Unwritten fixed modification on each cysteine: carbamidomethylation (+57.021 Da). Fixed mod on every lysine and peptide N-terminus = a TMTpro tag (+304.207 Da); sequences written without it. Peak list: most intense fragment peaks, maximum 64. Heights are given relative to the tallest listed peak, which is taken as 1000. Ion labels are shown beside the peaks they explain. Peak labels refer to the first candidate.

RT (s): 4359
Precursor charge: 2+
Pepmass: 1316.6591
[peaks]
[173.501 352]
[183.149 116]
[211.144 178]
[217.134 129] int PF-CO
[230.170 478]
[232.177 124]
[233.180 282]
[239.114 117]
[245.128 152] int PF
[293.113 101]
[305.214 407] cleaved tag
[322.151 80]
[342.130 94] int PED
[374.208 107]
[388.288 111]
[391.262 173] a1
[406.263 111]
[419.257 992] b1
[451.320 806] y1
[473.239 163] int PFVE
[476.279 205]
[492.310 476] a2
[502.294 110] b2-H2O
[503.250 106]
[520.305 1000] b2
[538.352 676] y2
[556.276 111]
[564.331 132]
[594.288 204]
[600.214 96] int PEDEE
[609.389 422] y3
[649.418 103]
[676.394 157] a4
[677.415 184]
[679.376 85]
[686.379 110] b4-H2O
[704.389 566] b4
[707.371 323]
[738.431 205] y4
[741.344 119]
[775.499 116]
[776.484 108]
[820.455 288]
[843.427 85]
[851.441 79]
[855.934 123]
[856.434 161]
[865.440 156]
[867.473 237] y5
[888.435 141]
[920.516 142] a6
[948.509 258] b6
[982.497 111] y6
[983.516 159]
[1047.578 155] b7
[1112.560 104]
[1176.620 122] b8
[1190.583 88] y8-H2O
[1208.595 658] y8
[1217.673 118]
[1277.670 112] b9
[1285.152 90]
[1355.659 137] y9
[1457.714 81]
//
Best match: NTPSPFVETFPEDEEASK
Match probability: 0.90
Modifications: only the fixed ones
Formula: C105[13C]14H180N22[15N]4O40
Precursor error: -6.3 ppm
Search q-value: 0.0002
Source protein: Glutamate--cysteine ligase catalytic subunit (Gclc, P19468)
Organism: Rattus norvegicus
Stretches of unproven order: P3-S4, P5-F6, P11-E12

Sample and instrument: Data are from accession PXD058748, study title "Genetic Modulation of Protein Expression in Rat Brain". Sample source (organism): Rattus norvegicus. Conditions of this sample: material: whole brain. The peptides come from proteins digested with trypsin. Acquired on Orbitrap Fusion with HCD.